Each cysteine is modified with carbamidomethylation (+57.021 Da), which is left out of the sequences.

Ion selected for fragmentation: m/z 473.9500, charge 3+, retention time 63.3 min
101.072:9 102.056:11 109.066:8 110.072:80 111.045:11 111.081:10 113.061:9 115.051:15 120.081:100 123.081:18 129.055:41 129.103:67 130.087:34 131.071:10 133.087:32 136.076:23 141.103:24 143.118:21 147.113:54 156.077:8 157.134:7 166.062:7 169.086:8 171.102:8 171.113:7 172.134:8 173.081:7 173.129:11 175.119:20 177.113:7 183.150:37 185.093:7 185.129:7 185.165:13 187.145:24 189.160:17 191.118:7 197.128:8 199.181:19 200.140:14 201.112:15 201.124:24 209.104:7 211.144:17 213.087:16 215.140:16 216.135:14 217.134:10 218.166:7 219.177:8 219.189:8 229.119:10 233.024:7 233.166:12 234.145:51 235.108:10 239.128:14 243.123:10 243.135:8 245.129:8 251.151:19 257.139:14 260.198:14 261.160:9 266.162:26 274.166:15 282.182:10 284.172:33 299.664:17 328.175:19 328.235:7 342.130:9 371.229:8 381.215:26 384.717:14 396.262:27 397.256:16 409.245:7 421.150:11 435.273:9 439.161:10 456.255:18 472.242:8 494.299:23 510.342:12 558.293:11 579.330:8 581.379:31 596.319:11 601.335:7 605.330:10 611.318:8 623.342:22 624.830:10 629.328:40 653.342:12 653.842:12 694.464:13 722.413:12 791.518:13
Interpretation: K[GG]IDSAPLALLHK
Assignment confidence: confident
Modifications: a diglycine remnant of ubiquitin on K1
Chemical formula: C64H110N18O18
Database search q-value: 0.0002
Species: Homo sapiens
Precursor neutral mass: 1418.828 Da
Matched peaks: 147.113 (y1) | 284.172 (y2) | 397.256 (y3) | 510.342 (y4) | 581.379 (y5) | 694.464 (y6) | 791.518 (y7) | 396.262 (y7^2) | 558.293 (b4) | 629.328 (b5) | 129.103 (y1-H2O) | 130.087 (y1-NH3) | 266.162 (y2-H2O) | 611.318 (b5-H2O) | 328.235 (a2) | 601.335 (a5) | 282.182 (int(APL)) | 435.273 (int(ALLH)) | 110.072 (imm. H)

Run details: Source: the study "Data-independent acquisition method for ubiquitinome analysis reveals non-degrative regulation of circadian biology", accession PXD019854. Source species: Homo sapiens. The sample: strain: U2OS; material: cells; treatment: MG132 (proteasome inhibitor); dose: 10 µM; time: 4 h; medium: DMEM with 10% fetal bovine serum; extract: diGly (K-ε-GG) antibody enrichment; fraction: pool P1. Protease for the digest: trypsin. Acquired on Q Exactive with HCD.